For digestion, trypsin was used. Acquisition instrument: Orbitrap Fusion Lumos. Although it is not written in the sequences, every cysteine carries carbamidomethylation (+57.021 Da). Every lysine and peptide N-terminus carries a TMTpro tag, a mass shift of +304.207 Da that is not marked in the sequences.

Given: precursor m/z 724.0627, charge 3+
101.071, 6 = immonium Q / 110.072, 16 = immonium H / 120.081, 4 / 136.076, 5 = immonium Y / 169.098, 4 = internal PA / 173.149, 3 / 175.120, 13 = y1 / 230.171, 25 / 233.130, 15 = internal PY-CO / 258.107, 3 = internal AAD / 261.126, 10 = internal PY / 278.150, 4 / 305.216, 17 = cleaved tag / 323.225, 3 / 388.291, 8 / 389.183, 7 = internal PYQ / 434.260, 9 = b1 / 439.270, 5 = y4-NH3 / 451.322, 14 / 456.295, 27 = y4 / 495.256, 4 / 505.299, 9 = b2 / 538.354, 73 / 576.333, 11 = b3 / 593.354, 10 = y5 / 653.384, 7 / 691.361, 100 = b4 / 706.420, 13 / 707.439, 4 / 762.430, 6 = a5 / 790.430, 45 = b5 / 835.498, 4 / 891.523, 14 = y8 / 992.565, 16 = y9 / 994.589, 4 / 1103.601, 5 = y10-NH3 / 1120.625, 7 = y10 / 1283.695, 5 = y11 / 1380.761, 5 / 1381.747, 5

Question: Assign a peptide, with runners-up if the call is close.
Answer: EAADVPYQTGQLHPAIR
Match probability: 0.99

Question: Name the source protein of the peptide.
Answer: Receptor-type tyrosine-protein phosphatase mu (Ptprm, P28828), residues 865 to 881.

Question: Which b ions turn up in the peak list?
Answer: b1, b2, b3, b4 and b5.

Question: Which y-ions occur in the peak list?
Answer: y1, y4, y5, y8, y9, y10 and y11.

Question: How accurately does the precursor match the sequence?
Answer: Referenced to the computed m/z of 724.0574, the error is +7.3 ppm.